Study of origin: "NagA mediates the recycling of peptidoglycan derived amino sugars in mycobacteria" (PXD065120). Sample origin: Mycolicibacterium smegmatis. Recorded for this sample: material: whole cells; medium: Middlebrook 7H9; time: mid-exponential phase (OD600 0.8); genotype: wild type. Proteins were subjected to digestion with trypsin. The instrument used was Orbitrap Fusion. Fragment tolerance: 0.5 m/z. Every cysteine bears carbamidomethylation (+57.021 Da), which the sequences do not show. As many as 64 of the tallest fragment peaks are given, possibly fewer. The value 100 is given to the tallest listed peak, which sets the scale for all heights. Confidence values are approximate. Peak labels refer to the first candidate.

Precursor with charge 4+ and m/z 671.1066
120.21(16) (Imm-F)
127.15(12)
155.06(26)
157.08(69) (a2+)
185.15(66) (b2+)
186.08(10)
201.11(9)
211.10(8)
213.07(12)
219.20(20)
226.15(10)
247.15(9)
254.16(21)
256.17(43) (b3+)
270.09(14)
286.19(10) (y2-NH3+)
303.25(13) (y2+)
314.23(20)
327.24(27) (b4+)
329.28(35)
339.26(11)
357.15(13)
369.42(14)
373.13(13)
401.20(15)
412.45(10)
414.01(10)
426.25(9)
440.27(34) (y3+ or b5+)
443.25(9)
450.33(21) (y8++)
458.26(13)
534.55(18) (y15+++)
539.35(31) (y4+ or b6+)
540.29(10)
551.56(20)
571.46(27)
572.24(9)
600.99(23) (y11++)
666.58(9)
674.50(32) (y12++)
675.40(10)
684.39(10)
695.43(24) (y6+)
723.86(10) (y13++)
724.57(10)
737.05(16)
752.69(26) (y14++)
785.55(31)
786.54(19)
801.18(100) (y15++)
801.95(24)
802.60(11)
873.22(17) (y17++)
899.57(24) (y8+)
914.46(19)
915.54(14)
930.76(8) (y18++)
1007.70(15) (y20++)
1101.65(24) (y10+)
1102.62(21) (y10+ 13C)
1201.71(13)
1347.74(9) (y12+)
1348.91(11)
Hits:
1. ALAALVEGPDGSPGVFVSDGFGVVHRK (almost certain)
Modifications: none
Share of listed intensity explained: 54%
Protein match: Phosphoglycerate kinase (pgk, A0QWW3)
Protein's organism: Mycolicibacterium smegmatis